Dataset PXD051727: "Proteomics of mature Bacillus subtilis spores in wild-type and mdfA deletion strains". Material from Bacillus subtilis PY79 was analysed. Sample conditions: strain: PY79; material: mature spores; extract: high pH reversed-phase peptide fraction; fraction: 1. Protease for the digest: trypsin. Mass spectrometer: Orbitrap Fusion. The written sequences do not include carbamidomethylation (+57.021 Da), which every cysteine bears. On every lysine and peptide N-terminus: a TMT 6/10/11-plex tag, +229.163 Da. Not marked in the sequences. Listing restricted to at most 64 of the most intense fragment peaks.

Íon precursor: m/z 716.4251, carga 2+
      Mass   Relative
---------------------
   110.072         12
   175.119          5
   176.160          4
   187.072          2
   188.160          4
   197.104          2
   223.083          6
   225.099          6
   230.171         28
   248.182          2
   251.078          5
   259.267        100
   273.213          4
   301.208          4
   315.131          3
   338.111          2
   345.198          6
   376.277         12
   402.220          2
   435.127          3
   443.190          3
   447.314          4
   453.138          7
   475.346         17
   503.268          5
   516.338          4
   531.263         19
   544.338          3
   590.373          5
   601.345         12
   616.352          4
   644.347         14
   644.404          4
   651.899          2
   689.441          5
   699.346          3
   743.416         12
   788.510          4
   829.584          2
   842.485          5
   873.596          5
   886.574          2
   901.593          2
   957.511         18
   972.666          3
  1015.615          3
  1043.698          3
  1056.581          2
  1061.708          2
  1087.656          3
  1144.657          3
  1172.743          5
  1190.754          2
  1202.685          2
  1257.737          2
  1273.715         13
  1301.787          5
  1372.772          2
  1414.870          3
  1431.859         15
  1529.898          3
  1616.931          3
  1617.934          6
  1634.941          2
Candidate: DGEIVVDVK (confidence 0.99)
Modifications: only the fixed ones
Precursor error: -2.1 ppm
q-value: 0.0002
Protein match: Uncharacterized protein YpqA (ypqA, P50836)
Location: 74-82
Organism: Bacillus subtilis
Measured neutral mass: 1430.836 Da
Order not fixed by the main ion series: none
Fragment ions: 376.277 y1+; 475.346 y2+; 590.373 y3+; 689.441 y4+; 788.510 y5+; 901.593 y6+; 1087.656 y8+; 544.338 y8++; 345.198 b1+; 402.220 b2+; 531.263 b3+; 644.347 b4+; 743.416 b5+; 842.485 b6+; 957.511 b7+; 1056.581 b8+; 503.268 a3+; 616.352 a4+; 1431.859 p+; 230.171 tag ion